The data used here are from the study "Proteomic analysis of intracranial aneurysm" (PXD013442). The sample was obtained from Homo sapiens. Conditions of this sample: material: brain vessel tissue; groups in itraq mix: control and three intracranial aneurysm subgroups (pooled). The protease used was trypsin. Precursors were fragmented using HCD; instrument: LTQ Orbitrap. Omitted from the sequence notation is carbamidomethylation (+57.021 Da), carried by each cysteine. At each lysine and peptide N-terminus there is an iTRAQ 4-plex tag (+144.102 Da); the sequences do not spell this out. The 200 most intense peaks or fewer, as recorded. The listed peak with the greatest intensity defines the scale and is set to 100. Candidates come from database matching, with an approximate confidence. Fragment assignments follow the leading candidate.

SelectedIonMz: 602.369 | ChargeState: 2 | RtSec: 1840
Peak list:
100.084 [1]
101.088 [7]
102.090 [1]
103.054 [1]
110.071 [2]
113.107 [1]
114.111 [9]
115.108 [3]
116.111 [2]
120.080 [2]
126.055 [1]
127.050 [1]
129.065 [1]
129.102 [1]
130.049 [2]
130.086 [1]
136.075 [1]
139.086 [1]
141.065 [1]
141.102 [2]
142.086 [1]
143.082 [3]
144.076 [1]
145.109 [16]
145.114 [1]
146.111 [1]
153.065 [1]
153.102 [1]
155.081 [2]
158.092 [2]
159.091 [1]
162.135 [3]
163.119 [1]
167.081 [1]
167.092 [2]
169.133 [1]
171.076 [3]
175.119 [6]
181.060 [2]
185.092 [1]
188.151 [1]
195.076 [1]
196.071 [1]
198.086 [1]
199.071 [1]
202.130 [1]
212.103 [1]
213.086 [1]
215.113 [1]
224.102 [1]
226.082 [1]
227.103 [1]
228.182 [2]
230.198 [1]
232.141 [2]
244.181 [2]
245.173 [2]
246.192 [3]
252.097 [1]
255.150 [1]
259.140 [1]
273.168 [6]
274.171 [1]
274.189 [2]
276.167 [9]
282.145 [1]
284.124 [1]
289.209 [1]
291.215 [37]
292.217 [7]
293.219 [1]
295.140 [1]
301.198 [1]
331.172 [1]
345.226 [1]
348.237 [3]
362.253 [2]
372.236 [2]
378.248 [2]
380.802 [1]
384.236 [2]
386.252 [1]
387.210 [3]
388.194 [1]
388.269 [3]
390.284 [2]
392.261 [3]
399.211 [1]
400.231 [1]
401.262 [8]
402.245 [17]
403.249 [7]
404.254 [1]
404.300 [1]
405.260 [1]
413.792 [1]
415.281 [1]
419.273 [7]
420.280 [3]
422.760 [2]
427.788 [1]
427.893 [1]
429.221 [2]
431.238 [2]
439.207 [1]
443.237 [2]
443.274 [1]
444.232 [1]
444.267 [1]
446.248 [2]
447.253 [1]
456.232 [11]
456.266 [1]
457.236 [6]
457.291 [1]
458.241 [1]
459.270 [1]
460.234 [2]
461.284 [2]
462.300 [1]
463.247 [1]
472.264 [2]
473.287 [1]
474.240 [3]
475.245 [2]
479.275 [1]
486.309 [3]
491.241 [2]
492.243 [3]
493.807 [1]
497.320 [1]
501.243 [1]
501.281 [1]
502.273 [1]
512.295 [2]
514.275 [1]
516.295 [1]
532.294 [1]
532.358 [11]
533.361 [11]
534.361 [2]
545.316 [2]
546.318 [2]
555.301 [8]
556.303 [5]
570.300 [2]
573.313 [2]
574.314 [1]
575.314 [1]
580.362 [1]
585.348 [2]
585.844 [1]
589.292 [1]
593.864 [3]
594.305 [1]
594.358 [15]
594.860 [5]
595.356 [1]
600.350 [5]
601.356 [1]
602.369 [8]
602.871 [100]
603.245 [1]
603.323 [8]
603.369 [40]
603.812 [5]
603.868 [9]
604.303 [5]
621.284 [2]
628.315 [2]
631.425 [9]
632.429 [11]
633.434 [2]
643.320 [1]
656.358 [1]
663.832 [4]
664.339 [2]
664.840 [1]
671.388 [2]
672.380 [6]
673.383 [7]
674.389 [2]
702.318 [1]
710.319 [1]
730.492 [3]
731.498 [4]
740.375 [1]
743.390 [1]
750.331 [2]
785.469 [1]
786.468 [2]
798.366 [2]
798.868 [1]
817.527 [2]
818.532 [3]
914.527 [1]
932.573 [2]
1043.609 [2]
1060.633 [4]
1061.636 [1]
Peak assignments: 114.111: reporter ion; 115.108: reporter ion; 116.111: reporter ion; 145.109: cleaved tag; 146.111: cleaved tag M+1; 245.173: a1; 273.168: b1; 274.171: b1 M+1; 274.189: y1-NH3; 291.215: y1; 292.217: y1 M+1; 293.219: y1 M+2; 387.210: b2; 401.262: y2-H2O; 402.245: y2-NH3; 403.249: y2-NH3 M+1; 404.254: y2-NH3 M+2; 419.273: y2; 420.280: y2 M+1; 446.248: a3; 447.253: a3 M+1; 456.232: b3-H2O; 457.236: b3-H2O M+1; 458.241: b3-H2O M+2; 474.240: b3; 475.245: b3 M+1; 532.358: y3; 545.316: a4; 555.301: b4-H2O; 556.303: b4-H2O M+1; 573.313: b4; 574.314: b4 M+1; 602.369: precursor 2+; 631.425: y4; 672.380: b5; 730.492: y5; 785.469: b6; 817.527: y6
Suggested sequence: QNSVVLQK
Match probability: 99%
Other possibilities: none
Modified residues: only the fixed ones
Chemical formula: C47[13C]6H94N14[15N]2O15
Calculated mass: 1202.7227 Da
Share of listed intensity explained: 32%
Cleavages seen: 7 of 7
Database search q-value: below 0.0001
Neutral mass: 1202.723 Da
Stretches of unproven order: none